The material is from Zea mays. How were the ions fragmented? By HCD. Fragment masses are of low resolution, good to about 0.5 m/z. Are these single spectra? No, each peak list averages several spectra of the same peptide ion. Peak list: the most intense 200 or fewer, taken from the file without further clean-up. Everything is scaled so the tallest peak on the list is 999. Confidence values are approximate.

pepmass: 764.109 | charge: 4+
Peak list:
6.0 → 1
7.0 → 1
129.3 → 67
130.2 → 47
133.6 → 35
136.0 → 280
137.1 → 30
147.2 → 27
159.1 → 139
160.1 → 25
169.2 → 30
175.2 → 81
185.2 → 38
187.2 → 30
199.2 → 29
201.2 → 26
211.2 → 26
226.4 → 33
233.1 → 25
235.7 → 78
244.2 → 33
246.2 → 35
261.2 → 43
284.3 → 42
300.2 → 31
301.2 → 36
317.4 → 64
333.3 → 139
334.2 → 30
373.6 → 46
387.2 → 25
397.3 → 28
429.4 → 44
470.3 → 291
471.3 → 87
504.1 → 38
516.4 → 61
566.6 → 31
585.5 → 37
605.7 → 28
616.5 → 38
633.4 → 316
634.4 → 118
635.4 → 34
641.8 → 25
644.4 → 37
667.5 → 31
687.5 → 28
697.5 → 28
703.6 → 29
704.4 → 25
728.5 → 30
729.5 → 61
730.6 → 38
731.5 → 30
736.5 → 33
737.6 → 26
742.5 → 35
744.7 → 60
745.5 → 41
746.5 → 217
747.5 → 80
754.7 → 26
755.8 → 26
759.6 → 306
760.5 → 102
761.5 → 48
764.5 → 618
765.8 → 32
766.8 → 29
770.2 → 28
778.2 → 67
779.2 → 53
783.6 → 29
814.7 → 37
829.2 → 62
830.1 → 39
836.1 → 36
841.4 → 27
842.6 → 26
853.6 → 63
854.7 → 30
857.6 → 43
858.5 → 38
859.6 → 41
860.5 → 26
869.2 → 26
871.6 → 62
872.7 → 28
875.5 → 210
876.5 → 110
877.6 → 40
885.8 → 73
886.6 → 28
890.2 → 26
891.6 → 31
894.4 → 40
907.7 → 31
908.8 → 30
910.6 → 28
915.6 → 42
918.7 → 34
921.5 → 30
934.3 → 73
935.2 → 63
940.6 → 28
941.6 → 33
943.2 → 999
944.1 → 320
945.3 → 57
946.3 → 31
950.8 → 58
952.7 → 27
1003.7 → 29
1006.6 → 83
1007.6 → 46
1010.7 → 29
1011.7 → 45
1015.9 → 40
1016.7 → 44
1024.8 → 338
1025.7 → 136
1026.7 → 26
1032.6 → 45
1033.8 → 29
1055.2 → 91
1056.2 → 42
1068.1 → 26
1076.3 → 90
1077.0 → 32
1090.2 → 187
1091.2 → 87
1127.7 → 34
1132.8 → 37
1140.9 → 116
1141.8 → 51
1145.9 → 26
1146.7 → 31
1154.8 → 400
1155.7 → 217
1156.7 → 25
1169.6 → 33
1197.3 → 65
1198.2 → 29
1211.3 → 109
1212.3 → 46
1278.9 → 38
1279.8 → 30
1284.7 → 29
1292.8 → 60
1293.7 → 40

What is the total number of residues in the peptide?
Its length is 24 residues.

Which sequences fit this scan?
{"RVMEQDWSWNRPALDYMELYHSAR": "confident, 99%"}

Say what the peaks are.
943.2,b15 2+
1154.8,b18 2+
1024.8,b16 2+
633.4,y5
470.3,y4
136.0,Y immonium
746.5,y6
875.5,y7
1090.2,b17 2+
159.1,W immonium
333.3,y3
634.4,y5 iso1
876.5,y7 iso1
1211.3,b19 2+
1055.2,y17 2+
471.3,y4 iso1
1006.6,y8
175.2,y1
747.5,y6 iso1
516.4,b4
1007.6,y8 iso1
1032.6,b8
644.4,b5
246.2,y2
1169.6,y9
728.5,y6-H2O
1033.8,b8 iso1
1284.7,y10
387.2,b3

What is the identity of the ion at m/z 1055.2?
The ion at m/z 1055.2 is y17 2+, corresponding to the last 17 residues (SWNRPALDYMELYHSAR), charge 2+.

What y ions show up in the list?
y1, y2, y3, y4, y5, y6, y7, y8, y9, y10 and y17.